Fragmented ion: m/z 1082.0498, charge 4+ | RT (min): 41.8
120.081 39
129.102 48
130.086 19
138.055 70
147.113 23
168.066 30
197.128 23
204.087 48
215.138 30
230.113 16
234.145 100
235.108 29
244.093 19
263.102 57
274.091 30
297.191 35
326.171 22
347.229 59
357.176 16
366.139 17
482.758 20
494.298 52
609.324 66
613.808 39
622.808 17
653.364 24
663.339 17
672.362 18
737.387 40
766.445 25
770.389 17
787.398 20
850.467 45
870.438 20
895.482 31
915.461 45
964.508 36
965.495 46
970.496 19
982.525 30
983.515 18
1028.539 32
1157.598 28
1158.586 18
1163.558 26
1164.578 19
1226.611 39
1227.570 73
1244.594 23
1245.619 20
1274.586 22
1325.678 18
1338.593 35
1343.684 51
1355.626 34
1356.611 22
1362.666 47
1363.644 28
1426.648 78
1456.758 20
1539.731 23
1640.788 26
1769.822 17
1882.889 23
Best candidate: FDPAKLDQIESVITATSANTQLVLETLAQM(+15.99)DDLQDFLSK
Probability: 0.99
Other candidates: none close
Modified residues: oxidation on M30 | Monoisotopic mass: 4324.1672 Da | Precursor mass error: +0.7 ppm | Intensity explained: 70% | Bond coverage: 24 of 38 | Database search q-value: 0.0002 | Measured neutral mass: 4324.170 Da
What each peak is: [(120.081, "immonium F"), (129.102, "y1-18"), (130.086, "y1-17"), (147.113, "y1"), (197.128, "internal IT-18"), (215.138, "internal IT"), (230.113, "internal TQ"), (234.145, "y2"), (235.108, "a2"), (244.093, "internal DQ"), (263.102, "b2"), (297.191, "internal PAK"), (347.229, "y3"), (357.176, "internal LDQ"), (494.298, "y4"), (609.324, "y5"), (613.808, "b11-18^2+"), (622.808, "b11^2+"), (653.364, "internal PAKLDQ"), (663.339, "b12-18^2+"), (672.362, "b6"), (737.387, "y6"), (787.398, "b7"), (850.467, "y7"), (915.461, "b8"), (965.495, "y8"), (1028.539, "b9"), (1157.598, "b10"), (1163.558, "y10-64"), (1226.611, "b11-18"), (1227.570, "y10"), (1325.678, "b12-18"), (1338.593, "y11-17"), (1343.684, "b12"), (1355.626, "y11"), (1426.648, "y12"), (1456.758, "b13"), (1539.731, "y13"), (1640.788, "y14"), (1769.822, "y15"), (1882.889, "y16")]

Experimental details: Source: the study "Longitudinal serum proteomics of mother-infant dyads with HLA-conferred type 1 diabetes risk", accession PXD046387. Sample: Homo sapiens. Recorded for this sample: material: serum; clinical group: HLA-conferred type 1 diabetes risk; time: time of delivery. The peptides result from digestion with trypsin. For these measurements the instrument was Q Exactive HF and fragmentation was done by HCD.